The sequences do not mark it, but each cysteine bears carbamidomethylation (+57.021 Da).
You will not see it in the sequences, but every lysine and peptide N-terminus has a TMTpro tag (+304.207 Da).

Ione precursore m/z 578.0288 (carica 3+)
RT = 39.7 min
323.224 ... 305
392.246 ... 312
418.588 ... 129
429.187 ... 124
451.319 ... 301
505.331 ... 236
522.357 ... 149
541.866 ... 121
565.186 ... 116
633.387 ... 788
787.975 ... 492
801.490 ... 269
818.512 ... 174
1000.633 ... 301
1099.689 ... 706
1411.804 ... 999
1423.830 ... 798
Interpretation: SLQPLAPRNK
Posterior probability: 99%
Molecular formula: C65[13C]14H136N18[15N]4O20; Precursor mass error: -0.4 ppm; Matched intensity: 44%; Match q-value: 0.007; Measured neutral mass: 1731.065 Da; Residues whose order the peaks leave open: P4-A6, P7-N9
Fragment annotation: 392.25 -> b1, 451.32 -> y1, 505.33 -> b2, 633.39 -> b3, 801.49 -> y4-NH3, 818.51 -> y4, 1099.69 -> y7

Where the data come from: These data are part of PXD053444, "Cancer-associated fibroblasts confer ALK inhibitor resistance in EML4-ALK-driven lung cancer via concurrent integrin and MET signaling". Organism(s): Homo sapiens. Conditions of this sample: run type: fraction series; extract: whole proteome (no phospho-enrichment); tmt channels: vehicle (DMSO) or ALK inhibitor (AL1), monoculture or coculture with fibroblasts, 4 replicates each; fraction: 23. Digested with trypsin. What were the spectra measured on? Q Exactive.